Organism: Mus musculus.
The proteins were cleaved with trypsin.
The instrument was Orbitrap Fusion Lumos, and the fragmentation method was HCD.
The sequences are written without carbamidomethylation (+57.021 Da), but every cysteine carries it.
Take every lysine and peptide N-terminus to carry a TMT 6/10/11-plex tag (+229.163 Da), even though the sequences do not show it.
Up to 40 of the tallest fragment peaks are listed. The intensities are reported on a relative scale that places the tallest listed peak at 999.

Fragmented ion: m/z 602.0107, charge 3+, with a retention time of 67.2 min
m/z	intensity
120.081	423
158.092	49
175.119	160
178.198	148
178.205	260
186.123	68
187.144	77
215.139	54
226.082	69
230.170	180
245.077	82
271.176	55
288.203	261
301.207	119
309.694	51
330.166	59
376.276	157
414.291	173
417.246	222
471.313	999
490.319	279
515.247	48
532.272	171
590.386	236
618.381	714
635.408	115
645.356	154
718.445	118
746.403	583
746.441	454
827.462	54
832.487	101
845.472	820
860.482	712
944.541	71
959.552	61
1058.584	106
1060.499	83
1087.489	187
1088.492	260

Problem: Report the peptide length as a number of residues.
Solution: The peptide has 14 residues.

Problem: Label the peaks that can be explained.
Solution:
y1 175.119
y2 288.203
y3 417.246
y4 532.272
y5 645.356
y6 746.403
y7 845.472
y8 944.541
y9 1058.584
b1 301.207
b2 414.291
b3 471.313
b4 618.381
b5 746.441
b6 860.482
b7 959.552
y1-NH3 158.092
y2-NH3 271.176
y4-NH3 515.247
y7-H2O 827.462
a4 590.386
a5 718.445
a6 832.487
TI-CO internal 187.144
TI internal 215.139
DE internal 245.077
TID internal 330.166
F immonium 120.081
whole tag 230.170

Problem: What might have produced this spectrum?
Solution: ALGFQNVVTIDELR
Confidence: 0.99

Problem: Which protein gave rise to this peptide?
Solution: Haloacid dehalogenase-like hydrolase domain-containing 5 (Hdhd5, Q91WM2), residues 148 to 161.

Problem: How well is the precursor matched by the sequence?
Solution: The calculated m/z equals 602.0104; accordingly, the error equals +0.5 ppm.

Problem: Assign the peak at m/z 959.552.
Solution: You are looking at b7 at m/z 959.552, which corresponds to the first 7 residues (ALGFQNV), charge 1+.